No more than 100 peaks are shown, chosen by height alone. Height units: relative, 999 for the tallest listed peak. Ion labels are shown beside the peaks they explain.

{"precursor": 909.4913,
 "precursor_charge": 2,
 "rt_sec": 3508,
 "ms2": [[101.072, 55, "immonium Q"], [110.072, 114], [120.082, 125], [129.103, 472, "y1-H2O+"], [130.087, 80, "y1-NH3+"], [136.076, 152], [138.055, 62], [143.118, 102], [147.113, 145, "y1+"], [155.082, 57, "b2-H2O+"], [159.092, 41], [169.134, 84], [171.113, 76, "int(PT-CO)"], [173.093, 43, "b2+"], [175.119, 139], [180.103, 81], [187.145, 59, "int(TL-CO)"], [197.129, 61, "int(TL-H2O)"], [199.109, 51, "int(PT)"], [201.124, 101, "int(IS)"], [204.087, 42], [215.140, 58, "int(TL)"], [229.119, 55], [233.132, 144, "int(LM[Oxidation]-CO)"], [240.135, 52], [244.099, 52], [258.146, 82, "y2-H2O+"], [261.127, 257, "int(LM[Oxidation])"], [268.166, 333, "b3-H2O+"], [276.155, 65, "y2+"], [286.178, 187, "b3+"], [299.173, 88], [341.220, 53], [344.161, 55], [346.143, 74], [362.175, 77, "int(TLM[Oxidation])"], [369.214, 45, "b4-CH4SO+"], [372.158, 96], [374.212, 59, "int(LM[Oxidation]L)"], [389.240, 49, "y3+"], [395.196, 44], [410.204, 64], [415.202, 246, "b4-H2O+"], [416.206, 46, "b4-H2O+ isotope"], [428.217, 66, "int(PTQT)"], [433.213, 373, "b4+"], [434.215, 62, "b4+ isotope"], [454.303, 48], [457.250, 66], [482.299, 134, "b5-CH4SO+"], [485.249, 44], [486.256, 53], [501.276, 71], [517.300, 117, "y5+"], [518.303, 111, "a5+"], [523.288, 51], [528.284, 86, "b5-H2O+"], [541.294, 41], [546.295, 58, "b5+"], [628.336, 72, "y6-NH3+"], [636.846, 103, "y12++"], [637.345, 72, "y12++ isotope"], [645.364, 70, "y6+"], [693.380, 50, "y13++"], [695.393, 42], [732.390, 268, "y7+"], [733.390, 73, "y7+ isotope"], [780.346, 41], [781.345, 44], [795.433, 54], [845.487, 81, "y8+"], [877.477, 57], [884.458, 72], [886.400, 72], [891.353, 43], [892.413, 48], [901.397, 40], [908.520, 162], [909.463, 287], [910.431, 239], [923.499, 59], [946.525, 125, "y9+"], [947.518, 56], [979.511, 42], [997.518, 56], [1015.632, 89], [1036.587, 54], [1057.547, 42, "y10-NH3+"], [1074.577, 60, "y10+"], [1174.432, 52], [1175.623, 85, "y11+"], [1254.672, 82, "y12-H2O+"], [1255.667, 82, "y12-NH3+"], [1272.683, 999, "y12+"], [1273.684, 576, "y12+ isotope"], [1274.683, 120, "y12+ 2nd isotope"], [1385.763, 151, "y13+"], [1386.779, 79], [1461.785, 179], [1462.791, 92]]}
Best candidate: ATLM[Oxidation]LPTQTISQGAIEK
Match confidence: 99%
Precursor mass error: +4.2 ppm; Bonds covered: 14 of 16; From protein: Carbamoyl-phosphate synthase [ammonia], mitochondrial (CPS1, P31327); Position in protein: 1206-1222; Organism: Homo sapiens; Observed mass: 1816.968 Da; Stretches of unproven order: A1-T2, G13-A14

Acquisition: This sample is of Homo sapiens origin. Conditions of this sample: material: liver tissue; method: LC-MS/MS, Q Exactive HF. How were the ions fragmented? By HCD.